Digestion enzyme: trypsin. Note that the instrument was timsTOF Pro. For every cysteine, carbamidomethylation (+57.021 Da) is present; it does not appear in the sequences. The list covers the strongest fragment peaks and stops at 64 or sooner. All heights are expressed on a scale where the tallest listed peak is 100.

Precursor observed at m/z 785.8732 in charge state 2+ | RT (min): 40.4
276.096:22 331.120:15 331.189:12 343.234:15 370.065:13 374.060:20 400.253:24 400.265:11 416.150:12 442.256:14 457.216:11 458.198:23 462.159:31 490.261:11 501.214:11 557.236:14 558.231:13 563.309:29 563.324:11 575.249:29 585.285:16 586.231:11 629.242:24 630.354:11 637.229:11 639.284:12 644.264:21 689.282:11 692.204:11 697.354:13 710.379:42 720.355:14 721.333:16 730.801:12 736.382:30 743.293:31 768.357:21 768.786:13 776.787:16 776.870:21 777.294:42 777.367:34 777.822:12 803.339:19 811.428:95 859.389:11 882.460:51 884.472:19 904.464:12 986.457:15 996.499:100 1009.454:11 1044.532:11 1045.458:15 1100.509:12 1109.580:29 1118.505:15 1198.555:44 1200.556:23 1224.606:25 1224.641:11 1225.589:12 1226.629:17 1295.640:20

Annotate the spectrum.
343.234: y3 +PVK, 400.253: y4 +G, 563.324: y5 +Y, 710.379: y6 +F, 811.428: y7 +T, 882.460: y8 +A, 996.499: y9 +N, 1109.580: y10 +L, 1224.641: y11 +D, 1295.640: y12 +A, 720.355: y14²⁺ +GS, 276.096: b3 +MGS, 462.159: b5 +AD, 575.249: b6 +L, 689.282: b7 +N, 557.236: b6-H2O, 743.293: b8-NH3, 776.870: p-H2O²⁺, 777.367: p-NH3²⁺, 331.120: internal GSAD

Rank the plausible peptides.
MGSADLNATFYGPVK
Assignment confidence: 0.99